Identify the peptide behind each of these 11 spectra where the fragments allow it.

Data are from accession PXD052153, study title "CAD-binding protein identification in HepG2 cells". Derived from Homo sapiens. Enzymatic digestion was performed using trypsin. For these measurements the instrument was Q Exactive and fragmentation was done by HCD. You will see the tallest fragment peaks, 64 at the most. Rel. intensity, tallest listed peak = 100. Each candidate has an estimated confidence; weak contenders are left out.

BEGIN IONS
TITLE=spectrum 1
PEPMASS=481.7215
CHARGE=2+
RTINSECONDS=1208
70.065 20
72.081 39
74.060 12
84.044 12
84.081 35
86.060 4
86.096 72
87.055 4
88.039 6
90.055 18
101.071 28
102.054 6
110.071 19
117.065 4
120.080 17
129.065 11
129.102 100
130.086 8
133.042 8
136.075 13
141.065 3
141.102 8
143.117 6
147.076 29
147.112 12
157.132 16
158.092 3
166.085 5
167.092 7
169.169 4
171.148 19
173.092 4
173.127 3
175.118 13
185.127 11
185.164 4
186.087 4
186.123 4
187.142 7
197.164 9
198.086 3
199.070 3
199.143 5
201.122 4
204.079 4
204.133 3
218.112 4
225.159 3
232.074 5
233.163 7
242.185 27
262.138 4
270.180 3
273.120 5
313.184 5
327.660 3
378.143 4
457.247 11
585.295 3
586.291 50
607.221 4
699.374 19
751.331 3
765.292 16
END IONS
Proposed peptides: {"ALQSGQC[Carbamidomethyl]AGA": 0.90}
Mods: carbamidomethylation on C7; Molecular formula: C37H63N13O15S; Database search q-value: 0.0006; Observed mass: 961.428 Da
Marked peaks:
m/z 86.096: immonium L/I
m/z 147.076: y2
m/z 101.071: immonium Q
m/z 90.055: y1
m/z 157.132: a2
m/z 84.044: immonium Q-NH3
m/z 129.065: y2-H2O
m/z 185.127: b2
m/z 133.042: immonium C(cam)
m/z 273.120: internal-QSG
m/z 313.184: b3
m/z 218.112: y3
m/z 378.143: y4
m/z 585.295: b6

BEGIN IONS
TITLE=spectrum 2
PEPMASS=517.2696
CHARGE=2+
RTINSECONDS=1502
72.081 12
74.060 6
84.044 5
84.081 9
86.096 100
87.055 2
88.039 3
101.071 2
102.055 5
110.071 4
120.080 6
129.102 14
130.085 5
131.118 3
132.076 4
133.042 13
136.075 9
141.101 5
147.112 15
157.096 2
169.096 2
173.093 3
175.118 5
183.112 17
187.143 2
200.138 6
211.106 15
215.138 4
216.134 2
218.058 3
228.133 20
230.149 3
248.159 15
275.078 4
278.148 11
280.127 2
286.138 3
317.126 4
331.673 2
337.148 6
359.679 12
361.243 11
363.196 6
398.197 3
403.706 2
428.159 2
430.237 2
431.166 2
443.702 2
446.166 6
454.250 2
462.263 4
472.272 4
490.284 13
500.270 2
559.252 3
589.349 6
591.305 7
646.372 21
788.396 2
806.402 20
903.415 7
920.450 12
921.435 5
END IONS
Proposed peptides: {"LNC[Carbamidomethyl]GVELTK": 0.99}
Mods: carbamidomethylation on C3; Molecular formula: C43H76N12O15S; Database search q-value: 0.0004; Observed mass: 1032.525 Da
Marked peaks:
m/z 86.096: immonium L/I
m/z 646.372: y6
m/z 806.402: y7
m/z 228.133: b2
m/z 248.159: y2
m/z 147.112: y1
m/z 211.106: b2-NH3
m/z 129.102: y1-H2O
m/z 490.284: y4
m/z 133.042: immonium C(cam)
m/z 920.450: y8
m/z 72.081: immonium V
m/z 361.243: y3
m/z 84.081: immonium K-NH3
m/z 903.415: y8-NH3
m/z 200.138: a2
m/z 74.060: immonium T
m/z 446.166: internal-C[Carbamidomethyl]GVE
m/z 589.349: y5
m/z 130.085: y1-NH3
m/z 84.044: immonium E-H2O
m/z 102.055: immonium E
m/z 275.078: internal-NC[Carbamidomethyl]
m/z 472.272: y4-H2O
m/z 317.126: internal-C[Carbamidomethyl]GV
m/z 215.138: internal-LT
m/z 218.058: internal-C[Carbamidomethyl]G
m/z 230.149: y2-H2O
m/z 286.138: internal-GVE
m/z 788.396: y7-H2O
m/z 403.706: y7++
m/z 428.159: b4-NH3
m/z 187.143: internal-LT-CO
m/z 87.055: immonium N
m/z 431.166: internal-NC[Carbamidomethyl]GV
m/z 157.096: internal-GV

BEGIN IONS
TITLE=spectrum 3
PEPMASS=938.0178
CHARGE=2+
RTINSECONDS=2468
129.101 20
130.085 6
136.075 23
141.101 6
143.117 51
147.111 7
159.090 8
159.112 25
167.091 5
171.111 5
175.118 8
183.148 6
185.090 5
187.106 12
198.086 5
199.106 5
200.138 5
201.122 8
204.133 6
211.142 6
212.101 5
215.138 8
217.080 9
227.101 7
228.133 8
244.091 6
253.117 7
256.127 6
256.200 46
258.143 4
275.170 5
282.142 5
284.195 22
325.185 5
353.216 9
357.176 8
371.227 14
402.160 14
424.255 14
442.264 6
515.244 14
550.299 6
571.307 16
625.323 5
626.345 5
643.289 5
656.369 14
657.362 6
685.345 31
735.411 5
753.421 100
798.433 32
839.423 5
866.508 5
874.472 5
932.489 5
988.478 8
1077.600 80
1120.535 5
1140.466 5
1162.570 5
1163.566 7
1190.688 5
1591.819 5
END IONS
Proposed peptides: {"[Carbamidomethyl]-ILSAENIPNLPPGGGLAGK": 0.90}
Mods: carbamidomethylation on the N-terminus; Molecular formula: C83H139N23O26; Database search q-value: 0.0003; Observed mass: 1874.021 Da
Marked peaks:
m/z 753.421: y9
m/z 1077.600: y12
m/z 143.117: a1
m/z 256.200: a2
m/z 798.433: b7
m/z 685.345: b6
m/z 284.195: b2
m/z 129.101: y1-H2O
m/z 571.307: b5
m/z 424.255: b4-H2O
m/z 371.227: b3
m/z 402.160: internal-SAEN
m/z 656.369: y8
m/z 187.106: y2-NH3
m/z 353.216: b3-H2O
m/z 357.176: internal-ENI
m/z 201.122: internal-LS
m/z 228.133: internal-NI
m/z 147.111: y1
m/z 130.085: y1-NH3
m/z 183.148: internal-IP-CO
m/z 442.264: b4
m/z 204.133: y2
m/z 211.142: internal-IP
m/z 244.091: internal-EN
m/z 212.101: internal-PN
m/z 1591.819: y17
m/z 325.185: internal-NIP
m/z 866.508: y10
m/z 171.111: b1
m/z 200.138: internal-NI-CO
m/z 1190.688: y13
m/z 275.170: y3
m/z 258.143: y3-NH3

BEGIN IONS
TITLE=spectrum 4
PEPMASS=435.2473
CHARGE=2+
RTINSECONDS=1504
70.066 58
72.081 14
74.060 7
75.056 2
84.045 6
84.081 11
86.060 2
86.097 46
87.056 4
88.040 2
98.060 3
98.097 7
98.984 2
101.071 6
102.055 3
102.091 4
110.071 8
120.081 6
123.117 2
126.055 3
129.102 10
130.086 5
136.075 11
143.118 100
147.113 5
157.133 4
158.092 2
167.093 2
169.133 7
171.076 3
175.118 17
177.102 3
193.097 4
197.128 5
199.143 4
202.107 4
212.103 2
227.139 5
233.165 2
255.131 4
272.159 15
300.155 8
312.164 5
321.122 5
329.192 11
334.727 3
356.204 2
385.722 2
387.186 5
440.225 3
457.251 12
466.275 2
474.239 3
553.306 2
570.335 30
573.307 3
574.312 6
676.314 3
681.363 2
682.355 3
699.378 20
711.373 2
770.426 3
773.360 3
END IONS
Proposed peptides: {"[Carbamidomethyl]-LELQGPR": 0.85}
Mods: carbamidomethylation on the N-terminus; Molecular formula: C37H64N12O12; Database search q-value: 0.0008; Observed mass: 868.480 Da
Marked peaks:
m/z 143.118: a1
m/z 70.066: immonium P
m/z 86.097: immonium L/I
m/z 570.335: y5
m/z 699.378: y6
m/z 175.118: y1
m/z 272.159: a2
m/z 457.251: y4
m/z 329.192: y3
m/z 300.155: b2
m/z 101.071: immonium Q
m/z 84.045: immonium E-H2O
m/z 312.164: y3-NH3
m/z 440.225: y4-NH3
m/z 102.055: immonium E
m/z 682.355: y6-NH3
m/z 158.092: y1-NH3
m/z 553.306: y5-NH3
m/z 681.363: y6-H2O

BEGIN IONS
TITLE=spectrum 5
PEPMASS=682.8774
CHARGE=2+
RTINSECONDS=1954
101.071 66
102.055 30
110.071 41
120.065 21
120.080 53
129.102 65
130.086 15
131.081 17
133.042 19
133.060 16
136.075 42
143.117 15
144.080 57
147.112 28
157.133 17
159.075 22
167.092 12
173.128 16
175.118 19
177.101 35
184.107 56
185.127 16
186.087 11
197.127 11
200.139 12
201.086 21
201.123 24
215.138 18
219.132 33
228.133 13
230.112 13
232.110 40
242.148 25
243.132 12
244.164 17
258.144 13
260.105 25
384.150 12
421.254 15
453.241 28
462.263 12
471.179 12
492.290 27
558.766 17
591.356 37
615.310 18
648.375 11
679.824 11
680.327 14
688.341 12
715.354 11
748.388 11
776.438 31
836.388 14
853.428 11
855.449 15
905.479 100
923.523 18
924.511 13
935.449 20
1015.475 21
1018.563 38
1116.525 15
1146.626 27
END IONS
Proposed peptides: {"AIVHAVGQELQVT": 0.99}
Mods: none; Molecular formula: C60H101N17O19; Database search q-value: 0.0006; Observed mass: 1363.740 Da
Marked peaks:
m/z 905.479: b9
m/z 101.071: immonium Q
m/z 110.071: immonium H
m/z 1018.563: b10
m/z 591.356: b6
m/z 219.132: y2
m/z 776.438: b8
m/z 102.055: y1-H2O
m/z 453.241: b9++
m/z 1146.626: b11
m/z 492.290: b5
m/z 201.123: y2-H2O
m/z 120.065: y1
m/z 157.133: a2
m/z 185.127: b2
m/z 855.449: y8-H2O
m/z 421.254: b4
m/z 228.133: internal-AVG
m/z 648.375: b7

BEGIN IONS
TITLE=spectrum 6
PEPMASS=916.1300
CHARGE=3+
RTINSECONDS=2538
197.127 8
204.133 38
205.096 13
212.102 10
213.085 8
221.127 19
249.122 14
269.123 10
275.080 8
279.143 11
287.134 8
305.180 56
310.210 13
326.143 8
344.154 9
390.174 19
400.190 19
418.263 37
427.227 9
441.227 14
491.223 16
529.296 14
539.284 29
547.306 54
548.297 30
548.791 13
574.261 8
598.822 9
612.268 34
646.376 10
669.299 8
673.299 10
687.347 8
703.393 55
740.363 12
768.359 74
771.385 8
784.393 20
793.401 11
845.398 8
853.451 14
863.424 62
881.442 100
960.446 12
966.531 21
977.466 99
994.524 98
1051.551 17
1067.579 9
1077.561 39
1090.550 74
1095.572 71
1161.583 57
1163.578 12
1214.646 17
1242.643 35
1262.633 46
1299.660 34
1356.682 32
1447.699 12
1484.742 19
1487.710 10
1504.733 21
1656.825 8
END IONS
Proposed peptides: not identified
Observed mass: 2745.368 Da

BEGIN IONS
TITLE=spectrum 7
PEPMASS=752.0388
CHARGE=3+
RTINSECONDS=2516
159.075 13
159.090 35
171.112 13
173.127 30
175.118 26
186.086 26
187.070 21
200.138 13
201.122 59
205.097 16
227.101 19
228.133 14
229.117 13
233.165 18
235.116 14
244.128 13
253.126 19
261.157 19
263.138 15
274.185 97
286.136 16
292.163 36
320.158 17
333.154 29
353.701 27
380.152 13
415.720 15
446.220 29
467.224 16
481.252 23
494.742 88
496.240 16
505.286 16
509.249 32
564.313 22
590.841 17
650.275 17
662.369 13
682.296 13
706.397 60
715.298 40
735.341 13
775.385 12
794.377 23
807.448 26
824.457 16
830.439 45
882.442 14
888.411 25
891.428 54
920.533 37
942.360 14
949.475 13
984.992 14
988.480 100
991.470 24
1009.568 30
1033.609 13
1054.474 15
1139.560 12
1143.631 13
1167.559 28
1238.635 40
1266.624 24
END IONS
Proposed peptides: {"GEVAYIDGQVLVPPGYGQDVR and a sodium ion in place of a proton (+21.982 Da), position not fixed by the fragments": 0.90}
Observed mass: 2253.095 Da
Marked peaks:
m/z 988.480: y9
m/z 274.185: y2
m/z 494.742: y9++
m/z 891.428: y8
m/z 1238.635: a12
m/z 446.220: y8++
m/z 1167.559: b11
m/z 175.118: y1
m/z 1266.624: b12
m/z 794.377: y7
m/z 187.070: b2
m/z 286.136: b3
m/z 1054.474: b10
m/z 984.992: y18++
m/z 159.075: a2
m/z 949.475: y17++
m/z 1139.560: a11

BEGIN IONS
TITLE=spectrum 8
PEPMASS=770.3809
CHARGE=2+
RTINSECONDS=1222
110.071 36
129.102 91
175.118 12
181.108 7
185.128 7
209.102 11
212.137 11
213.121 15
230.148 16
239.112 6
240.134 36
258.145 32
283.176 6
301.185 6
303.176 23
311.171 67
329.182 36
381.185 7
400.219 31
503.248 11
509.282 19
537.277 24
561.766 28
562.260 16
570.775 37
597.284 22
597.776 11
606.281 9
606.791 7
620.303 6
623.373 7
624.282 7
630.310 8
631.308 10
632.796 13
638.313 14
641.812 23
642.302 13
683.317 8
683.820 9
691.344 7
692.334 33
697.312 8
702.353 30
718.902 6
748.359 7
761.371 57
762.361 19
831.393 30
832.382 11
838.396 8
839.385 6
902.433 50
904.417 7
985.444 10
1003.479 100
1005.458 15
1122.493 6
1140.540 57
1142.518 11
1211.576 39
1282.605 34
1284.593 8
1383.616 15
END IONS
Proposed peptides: {"[Carbamidomethyl]-VTAAHTAEAQAEAGR": 0.85}
Mods: carbamidomethylation on the N-terminus; Molecular formula: C62H102N22O24; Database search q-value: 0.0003; Observed mass: 1538.747 Da
Marked peaks:
m/z 1003.479: y10
m/z 129.102: a1
m/z 311.171: b3-H2O
m/z 1140.540: y11
m/z 761.371: parent-H2O++
m/z 902.433: y9
m/z 1211.576: y12
m/z 570.775: y11++
m/z 240.134: b2-H2O
m/z 329.182: b3
m/z 110.071: immonium H
m/z 1282.605: y13
m/z 692.334: y14++
m/z 258.145: b2
m/z 400.219: b4
m/z 831.393: y8
m/z 702.353: y7
m/z 561.766: y11-H2O++
m/z 537.277: b5
m/z 303.176: y3
m/z 641.812: y13++
m/z 597.284: y12-H2O++
m/z 509.282: a5
m/z 562.260: y11-NH3++
m/z 230.148: a2
m/z 638.313: b6
m/z 632.796: y13-H2O++
m/z 175.118: y1
m/z 209.102: internal-AH
m/z 597.776: y12-NH3++
m/z 503.248: y5
m/z 631.308: y6
m/z 683.820: y14-NH3++
m/z 606.281: y12++
m/z 838.396: b8
m/z 683.317: b14++
m/z 181.108: internal-AH-CO
m/z 691.344: b7-H2O
m/z 381.185: internal-TAAH
m/z 620.303: b6-H2O
m/z 301.185: a3
m/z 239.112: internal-HT

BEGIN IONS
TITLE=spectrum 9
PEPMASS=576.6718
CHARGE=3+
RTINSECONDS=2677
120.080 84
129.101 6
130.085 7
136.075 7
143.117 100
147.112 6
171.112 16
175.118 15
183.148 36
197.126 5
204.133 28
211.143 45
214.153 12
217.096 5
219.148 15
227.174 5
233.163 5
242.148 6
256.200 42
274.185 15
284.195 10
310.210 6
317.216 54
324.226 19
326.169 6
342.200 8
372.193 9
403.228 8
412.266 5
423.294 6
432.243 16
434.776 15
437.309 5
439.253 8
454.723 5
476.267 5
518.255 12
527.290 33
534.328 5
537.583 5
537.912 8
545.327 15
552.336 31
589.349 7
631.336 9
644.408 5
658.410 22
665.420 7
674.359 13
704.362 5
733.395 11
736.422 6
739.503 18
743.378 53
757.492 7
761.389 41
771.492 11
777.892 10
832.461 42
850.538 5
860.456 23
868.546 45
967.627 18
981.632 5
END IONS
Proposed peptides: {"RLAADFSVPLIIDIK[Carbamidomethyl]": 0.45, "RLAADFSVPLIID[Carbamidomethyl]IK": 0.05}
Observed mass: 1726.994 Da
Marked peaks, assuming the first:
m/z 120.080: immonium F
m/z 317.216: y2
m/z 743.378: b7-H2O
m/z 868.546: y7
m/z 211.143: internal-PL
m/z 832.461: a8
m/z 761.389: b7
m/z 183.148: internal-PL-CO
m/z 527.290: b5
m/z 552.336: internal-PLIID
m/z 204.133: y1
m/z 860.456: b8
m/z 658.410: y5
m/z 324.226: internal-PLI
m/z 432.243: y3
m/z 545.327: y4
m/z 434.776: y7++
m/z 674.359: b6
m/z 733.395: a7
m/z 771.492: y6
m/z 372.193: b7-H2O++
m/z 342.200: internal-IID
m/z 665.420: internal-PLIIDI
m/z 423.294: internal-VPLI
m/z 310.210: internal-VPL
m/z 227.174: internal-LI
m/z 850.538: y7-H2O
m/z 412.266: b4
m/z 197.126: internal-VP
m/z 437.309: internal-PLII

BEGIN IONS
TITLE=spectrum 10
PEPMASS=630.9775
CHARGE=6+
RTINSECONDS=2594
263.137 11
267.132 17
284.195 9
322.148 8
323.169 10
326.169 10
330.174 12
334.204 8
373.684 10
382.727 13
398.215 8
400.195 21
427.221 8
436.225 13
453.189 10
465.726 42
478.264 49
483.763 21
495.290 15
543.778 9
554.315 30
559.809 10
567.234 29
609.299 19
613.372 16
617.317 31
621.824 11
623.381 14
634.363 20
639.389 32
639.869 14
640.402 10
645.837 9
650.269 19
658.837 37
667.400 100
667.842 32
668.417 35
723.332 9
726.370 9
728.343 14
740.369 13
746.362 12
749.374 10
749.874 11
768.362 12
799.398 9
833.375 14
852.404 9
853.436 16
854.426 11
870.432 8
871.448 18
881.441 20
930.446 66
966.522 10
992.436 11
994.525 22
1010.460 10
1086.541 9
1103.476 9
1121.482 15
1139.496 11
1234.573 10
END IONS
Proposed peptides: {"RIFHLPPQEDTYVEVDLEHEWTIPSHMPFSK via the M+3 peak": 0.90}
Mods: none; Molecular formula: C174H253N43O50S; Observed mass: 3779.821 Da (M+3 peak)
Marked peaks:
m/z 667.400: b5
m/z 930.446: y8
m/z 478.264: y4
m/z 465.726: y8++
m/z 658.837: b11-H2O++
m/z 667.842: b11++
m/z 617.317: b10++
m/z 554.315: b4
m/z 567.234: internal-PPQED
m/z 609.299: y5
m/z 495.290: b8++
m/z 740.369: b12-H2O++
m/z 382.727: b6++
m/z 746.362: y6
m/z 749.874: b12++ 13C
m/z 263.137: internal-YV
m/z 854.426: b14-H2O++
m/z 453.189: internal-HEW
m/z 373.684: y6++
m/z 323.169: internal-PPQ
m/z 559.809: b9++
m/z 749.374: b12++
m/z 334.204: b5++
m/z 322.148: internal-PSH
m/z 398.215: internal-IFH

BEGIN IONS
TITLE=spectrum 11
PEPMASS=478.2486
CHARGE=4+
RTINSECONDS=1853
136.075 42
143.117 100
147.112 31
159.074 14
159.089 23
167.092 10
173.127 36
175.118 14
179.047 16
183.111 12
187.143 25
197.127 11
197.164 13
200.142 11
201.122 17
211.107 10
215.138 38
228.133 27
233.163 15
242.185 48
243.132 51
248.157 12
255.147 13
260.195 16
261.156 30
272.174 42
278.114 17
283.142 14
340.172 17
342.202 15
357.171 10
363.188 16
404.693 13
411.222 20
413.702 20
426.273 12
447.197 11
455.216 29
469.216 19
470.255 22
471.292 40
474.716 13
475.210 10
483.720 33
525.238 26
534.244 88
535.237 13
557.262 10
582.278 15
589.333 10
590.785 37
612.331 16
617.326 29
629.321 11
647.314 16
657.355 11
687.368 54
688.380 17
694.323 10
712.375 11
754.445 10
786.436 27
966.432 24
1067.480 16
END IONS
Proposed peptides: {"LEVQFIITGTNHH[Carbamidomethyl]SEK": 0.65, "LEVQFIITGTNH[Carbamidomethyl]HSEK": 0.05}
Observed mass: 1908.965 Da
Marked peaks, assuming the first:
m/z 534.244: y9++
m/z 243.132: b2
m/z 215.138: a2
m/z 590.785: y10++
m/z 483.720: y8++
m/z 147.112: y1
m/z 617.326: b5
m/z 525.238: y9-H2O++
m/z 966.432: y8
m/z 470.255: b4
m/z 363.188: y3
m/z 1067.480: y9
m/z 342.202: b3
m/z 582.278: y10-NH3++
m/z 474.716: y8-H2O++
m/z 589.333: a5
m/z 694.323: y5
m/z 475.210: y8-NH3++
m/z 557.262: y4